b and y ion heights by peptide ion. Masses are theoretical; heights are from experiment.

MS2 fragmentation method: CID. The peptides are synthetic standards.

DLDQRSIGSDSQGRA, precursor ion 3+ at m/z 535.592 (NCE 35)
	m_z=229.118, height=100, annotation=b(2)
	m_z=259.638, height=30, annotation=y(5)²⁺
	m_z=303.178, height=130, annotation=y(3)
	m_z=317.151, height=20, annotation=y(6)²⁺
	m_z=344.145, height=50, annotation=b(3)
	m_z=358.172, height=30, annotation=b(6)²⁺
	m_z=360.667, height=40, annotation=y(7)²⁺
	m_z=389.178, height=120, annotation=y(8)²⁺
	m_z=414.714, height=130, annotation=b(7)²⁺
	m_z=431.236, height=110, annotation=y(4)
	m_z=443.225, height=60, annotation=b(8)²⁺
	m_z=445.720, height=20, annotation=y(9)²⁺
	m_z=472.204, height=40, annotation=b(4)
	m_z=486.741, height=110, annotation=b(9)²⁺
	m_z=489.236, height=20, annotation=y(10)²⁺
	m_z=518.268, height=220, annotation=y(5)
	m_z=544.254, height=60, annotation=b(10)²⁺
	m_z=567.286, height=50, annotation=y(11)²⁺
	m_z=587.770, height=80, annotation=b(11)²⁺
	m_z=628.305, height=40, annotation=b(5)
	m_z=631.316, height=160, annotation=y(12)²⁺
	m_z=633.295, height=130, annotation=y(6)
	m_z=651.800, height=70, annotation=b(12)²⁺
	m_z=680.310, height=380, annotation=b(13)²⁺
	m_z=688.829, height=1000, annotation=y(13)²⁺
	m_z=715.337, height=90, annotation=b(6)
	m_z=720.327, height=70, annotation=y(7)
	m_z=758.361, height=50, annotation=b(14)²⁺
	m_z=777.349, height=330, annotation=y(8)
	m_z=828.421, height=190, annotation=b(7)
	m_z=885.442, height=40, annotation=b(8)
	m_z=972.474, height=10, annotation=b(9)

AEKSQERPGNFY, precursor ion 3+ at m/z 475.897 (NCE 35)
	m_z=182.081, height=110, annotation=y(1)
	m_z=329.150, height=40, annotation=y(2)
	m_z=415.212, height=120, annotation=b(7)²⁺
	m_z=549.254, height=180, annotation=y(9)²⁺
	m_z=597.267, height=30, annotation=y(5)
	m_z=622.805, height=1000, annotation=b(11)²⁺

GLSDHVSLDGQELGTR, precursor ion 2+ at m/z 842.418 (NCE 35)
	m_z=276.167, height=10, annotation=y(2)
	m_z=333.188, height=40, annotation=y(3)
	m_z=446.272, height=80, annotation=y(4)
	m_z=510.231, height=130, annotation=b(5)
	m_z=575.315, height=50, annotation=y(5)
	m_z=609.299, height=430, annotation=b(6)
	m_z=656.336, height=220, annotation=y(12)²⁺
	m_z=696.331, height=90, annotation=b(7)
	m_z=703.373, height=30, annotation=y(6)
	m_z=704.839, height=20, annotation=b(14)²⁺
	m_z=713.850, height=30, annotation=y(13)²⁺
	m_z=757.366, height=130, annotation=y(14)²⁺
	m_z=760.395, height=510, annotation=y(7)
	m_z=809.415, height=100, annotation=b(8)
	m_z=875.422, height=250, annotation=y(8)
	m_z=924.442, height=280, annotation=b(9)
	m_z=981.464, height=20, annotation=b(10)
	m_z=988.506, height=150, annotation=y(9)
	m_z=1075.538, height=1000, annotation=y(10)
	m_z=1109.522, height=30, annotation=b(11)
	m_z=1174.606, height=270, annotation=y(11)
	m_z=1238.565, height=70, annotation=b(12)
	m_z=1311.665, height=20, annotation=y(12)
	m_z=1351.649, height=50, annotation=b(13)
	m_z=1408.670, height=10, annotation=b(14)
	m_z=1509.718, height=20, annotation=b(15)

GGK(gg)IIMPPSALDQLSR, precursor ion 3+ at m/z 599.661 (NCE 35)
	m_z=262.151, height=30, annotation=y(2)
	m_z=357.188, height=30, annotation=b(3)
	m_z=357.702, height=10, annotation=b(6)²⁺
	m_z=366.206, height=10, annotation=y(6)²⁺
	m_z=375.235, height=30, annotation=y(3)
	m_z=401.725, height=20, annotation=y(7)²⁺
	m_z=406.228, height=30, annotation=b(7)²⁺
	m_z=445.241, height=40, annotation=y(8)²⁺
	m_z=454.755, height=20, annotation=b(8)²⁺
	m_z=470.272, height=30, annotation=b(4)
	m_z=493.767, height=20, annotation=y(9)²⁺
	m_z=498.271, height=30, annotation=b(9)²⁺
	m_z=503.294, height=30, annotation=y(4)
	m_z=533.789, height=310, annotation=b(10)²⁺
	m_z=542.293, height=1000, annotation=y(10)²⁺
	m_z=583.356, height=130, annotation=b(5)
	m_z=590.331, height=100, annotation=b(11)²⁺
	m_z=607.814, height=30, annotation=y(11)²⁺
	m_z=618.321, height=100, annotation=y(5)
	m_z=647.845, height=20, annotation=b(12)²⁺
	m_z=664.356, height=20, annotation=y(12)²⁺
	m_z=711.874, height=50, annotation=b(13)²⁺
	m_z=714.397, height=400, annotation=b(6)
	m_z=720.898, height=20, annotation=y(13)²⁺
	m_z=731.405, height=40, annotation=y(6)
	m_z=768.416, height=40, annotation=b(14)²⁺
	m_z=802.442, height=20, annotation=y(7)
	m_z=811.449, height=20, annotation=b(7)
	m_z=841.967, height=10, annotation=y(14)²⁺
	m_z=889.474, height=10, annotation=y(8)
	m_z=986.527, height=40, annotation=y(9)

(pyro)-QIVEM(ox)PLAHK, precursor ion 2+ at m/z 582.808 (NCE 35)
	m_z=284.172, height=80, annotation=y(2)
	m_z=324.192, height=140, annotation=b(3)
	m_z=355.209, height=140, annotation=y(3)
	m_z=356.694, height=50, annotation=y(6)²⁺
	m_z=421.215, height=130, annotation=y(7)²⁺
	m_z=453.234, height=170, annotation=b(4)
	m_z=468.293, height=30, annotation=y(4)
	m_z=470.750, height=250, annotation=y(8)²⁺
	m_z=565.346, height=1000, annotation=y(5)
	m_z=600.270, height=130, annotation=b(5)
	m_z=697.323, height=20, annotation=b(6)
	m_z=712.381, height=340, annotation=y(6)
	m_z=810.407, height=60, annotation=b(7)
	m_z=841.424, height=210, annotation=y(7)
	m_z=881.444, height=20, annotation=b(8)
	m_z=940.492, height=20, annotation=y(8)
	m_z=1018.503, height=110, annotation=b(9)

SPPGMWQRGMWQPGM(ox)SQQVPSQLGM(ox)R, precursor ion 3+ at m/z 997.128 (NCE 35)
	m_z=379.176, height=40, annotation=y(3)
	m_z=470.207, height=10, annotation=b(5)
	m_z=492.260, height=30, annotation=y(4)
	m_z=499.237, height=10, annotation=b(9)²⁺
	m_z=564.758, height=20, annotation=b(10)²⁺
	m_z=620.318, height=30, annotation=y(5)
	m_z=656.286, height=20, annotation=b(6)
	m_z=657.797, height=20, annotation=b(11)²⁺
	m_z=697.332, height=30, annotation=y(12)²⁺
	m_z=707.350, height=30, annotation=y(6)
	m_z=721.826, height=170, annotation=b(12)²⁺
	m_z=725.842, height=20, annotation=y(13)²⁺
	m_z=770.353, height=20, annotation=b(13)²⁺
	m_z=774.369, height=1000, annotation=y(14)²⁺
	m_z=784.345, height=20, annotation=b(7)
	m_z=798.864, height=20, annotation=b(14)²⁺
	m_z=804.403, height=1000, annotation=y(7)
	m_z=838.398, height=100, annotation=y(15)²⁺
	m_z=872.381, height=100, annotation=b(15)²⁺
	m_z=903.472, height=130, annotation=y(8)
	m_z=915.897, height=40, annotation=b(16)²⁺
	m_z=931.438, height=50, annotation=y(16)²⁺
	m_z=940.446, height=60, annotation=b(8)
	m_z=979.927, height=180, annotation=b(17)²⁺
	m_z=1025.469, height=30, annotation=y(18)²⁺
	m_z=1031.530, height=60, annotation=y(9)
	m_z=1043.956, height=130, annotation=b(18)²⁺
	m_z=1093.490, height=940, annotation=b(19)²⁺
	m_z=1103.519, height=50, annotation=y(19)²⁺
	m_z=1128.508, height=110, annotation=b(10)
	m_z=1159.589, height=60, annotation=y(10)
	m_z=1167.549, height=60, annotation=y(20)²⁺
	m_z=1185.532, height=20, annotation=b(21)²⁺
	m_z=1246.621, height=70, annotation=y(11)
	m_z=1249.562, height=40, annotation=b(22)²⁺
	m_z=1260.588, height=100, annotation=y(21)²⁺
	m_z=1306.104, height=100, annotation=b(23)²⁺
	m_z=1314.587, height=180, annotation=b(11)
	m_z=1326.109, height=30, annotation=y(22)²⁺
	m_z=1334.615, height=30, annotation=b(24)²⁺
	m_z=1354.619, height=60, annotation=y(23)²⁺
	m_z=1393.656, height=30, annotation=y(12)
	m_z=1403.146, height=380, annotation=y(24)²⁺
	m_z=1408.132, height=20, annotation=b(25)²⁺
	m_z=1442.646, height=630, annotation=b(12)
	m_z=1450.678, height=20, annotation=y(13)
	m_z=1547.730, height=190, annotation=y(14)
	m_z=1743.755, height=10, annotation=b(15)

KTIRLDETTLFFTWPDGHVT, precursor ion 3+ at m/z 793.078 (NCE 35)
	m_z=364.227, height=10, annotation=b(6)²⁺
	m_z=406.190, height=20, annotation=y(7)²⁺
	m_z=413.214, height=50, annotation=y(4)
	m_z=456.714, height=10, annotation=y(8)²⁺
	m_z=499.335, height=10, annotation=b(4)
	m_z=528.241, height=20, annotation=y(5)
	m_z=529.796, height=70, annotation=b(9)²⁺
	m_z=586.338, height=340, annotation=b(10)²⁺
	m_z=603.783, height=70, annotation=y(10)²⁺
	m_z=612.419, height=20, annotation=b(5)
	m_z=625.294, height=730, annotation=y(6)
	m_z=660.325, height=600, annotation=y(11)²⁺
	m_z=710.848, height=90, annotation=y(12)²⁺
	m_z=727.446, height=90, annotation=b(6)
	m_z=733.406, height=740, annotation=b(12)²⁺
	m_z=761.372, height=110, annotation=y(13)²⁺
	m_z=783.930, height=320, annotation=b(13)²⁺
	m_z=811.373, height=420, annotation=y(7)
	m_z=825.894, height=20, annotation=y(14)²⁺
	m_z=856.489, height=40, annotation=b(7)
	m_z=876.970, height=1000, annotation=b(14)²⁺
	m_z=883.407, height=20, annotation=y(15)²⁺
	m_z=912.421, height=370, annotation=y(8)
	m_z=925.496, height=60, annotation=b(15)²⁺
	m_z=939.949, height=10, annotation=y(16)²⁺
	m_z=957.536, height=20, annotation=b(8)
	m_z=983.009, height=140, annotation=b(16)²⁺
	m_z=1011.520, height=20, annotation=b(17)²⁺
	m_z=1018.000, height=20, annotation=y(17)²⁺
	m_z=1058.584, height=30, annotation=b(9)
	m_z=1059.489, height=290, annotation=y(9)
	m_z=1074.542, height=10, annotation=y(18)²⁺
	m_z=1080.050, height=50, annotation=b(18)²⁺
	m_z=1125.066, height=50, annotation=y(19)²⁺
	m_z=1129.584, height=40, annotation=b(19)²⁺
	m_z=1171.668, height=80, annotation=b(10)
	m_z=1206.558, height=160, annotation=y(10)
	m_z=1318.737, height=40, annotation=b(11)
	m_z=1319.642, height=50, annotation=y(11)
	m_z=1465.805, height=20, annotation=b(12)

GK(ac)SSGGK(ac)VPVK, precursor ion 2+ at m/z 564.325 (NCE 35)
	m_z=228.134, height=350, annotation=b(2)
	m_z=246.181, height=10, annotation=y(2)
	m_z=315.166, height=220, annotation=b(3)
	m_z=343.234, height=750, annotation=y(3)
	m_z=343.677, height=120, annotation=b(7)²⁺
	m_z=402.198, height=70, annotation=b(4)
	m_z=442.302, height=180, annotation=y(4)
	m_z=450.761, height=20, annotation=y(9)²⁺
	m_z=459.220, height=60, annotation=b(5)
	m_z=516.241, height=20, annotation=b(6)
	m_z=535.814, height=40, annotation=y(10)²⁺
	m_z=612.408, height=50, annotation=y(5)
	m_z=669.429, height=150, annotation=y(6)
	m_z=686.347, height=70, annotation=b(7)
	m_z=726.451, height=460, annotation=y(7)
	m_z=785.415, height=610, annotation=b(8)
	m_z=813.483, height=390, annotation=y(8)
	m_z=882.468, height=80, annotation=b(9)
	m_z=900.515, height=1000, annotation=y(9)
	m_z=981.536, height=160, annotation=b(10)

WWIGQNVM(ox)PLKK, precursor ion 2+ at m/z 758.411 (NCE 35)
	m_z=275.208, height=34, annotation=y(2)
	m_z=373.166, height=586, annotation=b(2)
	m_z=388.292, height=34, annotation=y(3)
	m_z=485.345, height=517, annotation=y(4)
	m_z=486.250, height=345, annotation=b(3)
	m_z=487.279, height=103, annotation=y(8)²⁺
	m_z=515.789, height=69, annotation=y(9)²⁺
	m_z=543.271, height=34, annotation=b(4)
	m_z=572.331, height=276, annotation=y(10)²⁺
	m_z=632.380, height=276, annotation=y(5)
	m_z=665.371, height=276, annotation=y(11)²⁺
	m_z=671.330, height=69, annotation=b(5)
	m_z=685.358, height=103, annotation=b(11)²⁺
	m_z=731.448, height=276, annotation=y(6)
	m_z=845.491, height=241, annotation=y(7)
	m_z=884.441, height=138, annotation=b(7)
	m_z=973.550, height=138, annotation=y(8)
	m_z=1030.571, height=1000, annotation=y(9)
	m_z=1031.477, height=828, annotation=b(8)
	m_z=1143.655, height=759, annotation=y(10)
	m_z=1241.614, height=138, annotation=b(10)
	m_z=1369.708, height=103, annotation=b(11)

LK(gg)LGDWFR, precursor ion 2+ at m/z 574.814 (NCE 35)
	m_z=175.119, height=10, annotation=y(1)
	m_z=322.187, height=50, annotation=y(2)
	m_z=356.229, height=240, annotation=b(2)
	m_z=469.313, height=200, annotation=b(3)
	m_z=508.267, height=230, annotation=y(3)
	m_z=518.272, height=260, annotation=y(7)²⁺
	m_z=526.335, height=20, annotation=b(4)
	m_z=623.294, height=40, annotation=y(4)
	m_z=641.362, height=110, annotation=b(5)
	m_z=680.315, height=430, annotation=y(5)
	m_z=793.399, height=1000, annotation=y(6)
	m_z=827.441, height=30, annotation=b(6)
	m_z=974.509, height=40, annotation=b(7)
	m_z=1035.537, height=10, annotation=y(7)

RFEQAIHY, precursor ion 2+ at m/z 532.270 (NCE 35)
	m_z=316.661, height=10, annotation=b(5)²⁺
	m_z=319.140, height=310, annotation=y(2)
	m_z=432.224, height=20, annotation=y(3)
	m_z=433.219, height=80, annotation=b(3)
	m_z=441.733, height=840, annotation=b(7)²⁺
	m_z=503.261, height=20, annotation=y(4)
	m_z=561.278, height=30, annotation=b(4)
	m_z=631.320, height=20, annotation=y(5)
	m_z=632.315, height=140, annotation=b(5)
	m_z=745.399, height=1000, annotation=b(6)
	m_z=882.458, height=20, annotation=b(7)

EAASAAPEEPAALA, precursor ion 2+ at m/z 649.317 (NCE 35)
	m_z=203.139, height=34, annotation=y(2)
	m_z=359.156, height=34, annotation=b(4)
	m_z=430.193, height=52, annotation=b(5)
	m_z=442.266, height=121, annotation=y(5)
	m_z=501.230, height=586, annotation=b(6)
	m_z=571.309, height=52, annotation=y(6)
	m_z=598.283, height=17, annotation=b(7)
	m_z=727.326, height=52, annotation=b(8)
	m_z=797.404, height=1000, annotation=y(8)
	m_z=856.368, height=121, annotation=b(9)
	m_z=868.441, height=86, annotation=y(9)
	m_z=1024.458, height=34, annotation=b(11)
	m_z=1026.510, height=17, annotation=y(11)
	m_z=1095.495, height=396, annotation=b(12)
	m_z=1097.547, height=34, annotation=y(12)